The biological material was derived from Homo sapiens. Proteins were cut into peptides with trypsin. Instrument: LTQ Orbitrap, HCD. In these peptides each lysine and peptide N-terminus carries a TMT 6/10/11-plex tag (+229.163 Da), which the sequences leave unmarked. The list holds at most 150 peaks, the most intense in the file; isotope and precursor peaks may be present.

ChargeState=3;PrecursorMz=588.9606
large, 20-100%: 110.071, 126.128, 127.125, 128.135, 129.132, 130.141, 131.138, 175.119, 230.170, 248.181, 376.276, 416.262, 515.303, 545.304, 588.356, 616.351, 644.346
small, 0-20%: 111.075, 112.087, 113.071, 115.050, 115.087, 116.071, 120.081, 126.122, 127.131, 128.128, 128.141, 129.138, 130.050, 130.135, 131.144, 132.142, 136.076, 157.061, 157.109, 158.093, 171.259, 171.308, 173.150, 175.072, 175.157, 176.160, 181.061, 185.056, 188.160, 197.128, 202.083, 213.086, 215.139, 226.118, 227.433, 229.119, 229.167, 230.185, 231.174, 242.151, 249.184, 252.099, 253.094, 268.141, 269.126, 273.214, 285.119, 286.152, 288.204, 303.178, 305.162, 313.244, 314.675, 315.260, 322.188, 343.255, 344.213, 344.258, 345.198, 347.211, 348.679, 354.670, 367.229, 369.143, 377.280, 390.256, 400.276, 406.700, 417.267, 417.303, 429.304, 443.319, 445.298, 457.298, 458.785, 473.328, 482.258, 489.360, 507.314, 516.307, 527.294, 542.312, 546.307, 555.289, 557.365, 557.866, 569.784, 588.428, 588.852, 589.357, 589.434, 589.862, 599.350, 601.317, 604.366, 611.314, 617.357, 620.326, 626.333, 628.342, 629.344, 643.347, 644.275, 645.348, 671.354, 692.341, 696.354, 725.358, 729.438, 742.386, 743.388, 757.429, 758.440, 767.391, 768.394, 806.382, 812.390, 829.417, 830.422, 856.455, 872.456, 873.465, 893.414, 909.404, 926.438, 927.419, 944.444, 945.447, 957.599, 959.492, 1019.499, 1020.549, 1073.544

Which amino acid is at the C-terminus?
R, arginine.

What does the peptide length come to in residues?
13 residues.

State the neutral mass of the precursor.
That works out to 1763.860 Da: (m/z − 1.00728) × 3.

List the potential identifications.
1. IGDELDSNM(+15.99)ELQR (confident)

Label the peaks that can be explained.
112.087 is immonium R-NH3, 126.122 is reporter ion, 126.128 is reporter ion, 127.125 is reporter ion, 127.131 is reporter ion, 128.128 is reporter ion, 128.135 is reporter ion, 128.141 is reporter ion, 129.132 is reporter ion, 129.138 is reporter ion, 130.135 is reporter ion, 130.141 is reporter ion, 131.138 is reporter ion, 131.144 is reporter ion, 132.142 is reporter ion isotope, 157.109 is y1-H2O, 158.093 is y1-NH3, 175.119 is y1, 202.083 is internal SN, 229.119 is internal LD, 230.170 is tag ion, 231.174 is tag ion isotope, 242.151 is internal LQ, 286.152 is y2-NH3, 303.178 is y2, 315.260 is a1, 343.255 is b1, 344.258 is b1 isotope, 400.276 is b2, 416.262 is y3, 417.267 is y3 isotope, 515.303 is b3, 516.307 is b3 isotope, 527.294 is y4-H2O, 545.304 is y4, 546.307 is y4 isotope, 616.351 is a4, 617.357 is a4 isotope, 626.333 is b4-H2O, 628.342 is y5-CH4SO, 629.344 is y5-CH4SO isotope, 644.346 is b4, 645.348 is b4 isotope, 692.341 is y5, 729.438 is a5, 742.386 is y6-CH4SO, 743.388 is y6-CH4SO isotope, 757.429 is b5, 806.382 is y6, 829.417 is y7-CH4SO, 830.422 is y7-CH4SO isotope, 872.456 is b6, 873.465 is b6 isotope, 893.414 is y7, 944.444 is y8-CH4SO, 945.447 is y8-CH4SO isotope, 959.492 is b7